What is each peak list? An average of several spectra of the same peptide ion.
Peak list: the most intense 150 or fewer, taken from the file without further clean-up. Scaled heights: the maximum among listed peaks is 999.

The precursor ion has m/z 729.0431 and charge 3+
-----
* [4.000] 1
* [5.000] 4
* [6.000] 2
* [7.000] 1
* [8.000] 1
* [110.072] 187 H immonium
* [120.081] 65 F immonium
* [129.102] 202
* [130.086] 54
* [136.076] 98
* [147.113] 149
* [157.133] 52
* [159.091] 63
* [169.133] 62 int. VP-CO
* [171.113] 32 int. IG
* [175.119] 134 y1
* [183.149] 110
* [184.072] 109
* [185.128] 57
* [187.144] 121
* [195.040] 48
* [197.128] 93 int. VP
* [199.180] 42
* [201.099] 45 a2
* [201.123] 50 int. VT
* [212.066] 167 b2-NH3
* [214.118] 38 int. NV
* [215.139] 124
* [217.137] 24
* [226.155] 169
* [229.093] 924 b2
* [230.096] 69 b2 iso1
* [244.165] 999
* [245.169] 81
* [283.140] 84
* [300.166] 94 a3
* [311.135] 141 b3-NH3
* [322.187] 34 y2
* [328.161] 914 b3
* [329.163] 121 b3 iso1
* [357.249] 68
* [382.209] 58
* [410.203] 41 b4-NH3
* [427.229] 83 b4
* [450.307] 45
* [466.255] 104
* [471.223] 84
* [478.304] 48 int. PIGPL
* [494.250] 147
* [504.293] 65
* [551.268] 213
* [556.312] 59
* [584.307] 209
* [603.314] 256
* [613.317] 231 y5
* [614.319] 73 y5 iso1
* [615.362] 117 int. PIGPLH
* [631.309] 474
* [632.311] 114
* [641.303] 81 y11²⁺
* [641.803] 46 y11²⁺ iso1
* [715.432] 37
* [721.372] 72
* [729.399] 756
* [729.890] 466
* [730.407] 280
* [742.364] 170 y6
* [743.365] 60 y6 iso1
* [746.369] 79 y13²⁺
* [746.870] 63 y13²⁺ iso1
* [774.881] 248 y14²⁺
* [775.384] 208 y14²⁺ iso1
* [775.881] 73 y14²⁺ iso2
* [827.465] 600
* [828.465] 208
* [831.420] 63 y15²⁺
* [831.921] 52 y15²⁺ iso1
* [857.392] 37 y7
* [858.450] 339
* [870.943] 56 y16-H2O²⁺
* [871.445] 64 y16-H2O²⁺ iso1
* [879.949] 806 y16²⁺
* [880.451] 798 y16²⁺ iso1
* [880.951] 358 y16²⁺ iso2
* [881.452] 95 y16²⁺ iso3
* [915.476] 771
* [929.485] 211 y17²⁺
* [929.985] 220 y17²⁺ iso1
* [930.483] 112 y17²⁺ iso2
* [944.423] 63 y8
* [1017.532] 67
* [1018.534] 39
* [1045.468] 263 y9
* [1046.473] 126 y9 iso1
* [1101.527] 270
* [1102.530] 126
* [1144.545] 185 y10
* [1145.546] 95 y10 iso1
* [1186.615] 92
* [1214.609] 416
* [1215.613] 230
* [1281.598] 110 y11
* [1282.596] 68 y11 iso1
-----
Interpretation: NNVVPIGPLHVTSDEPGHFR (secure)
Explained intensity: 48% | Organism: Escherichia coli | Order taken from the database: P8-L9, P16-H18

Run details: Sample source (organism): Escherichia coli. Fragmentation mode: HCD.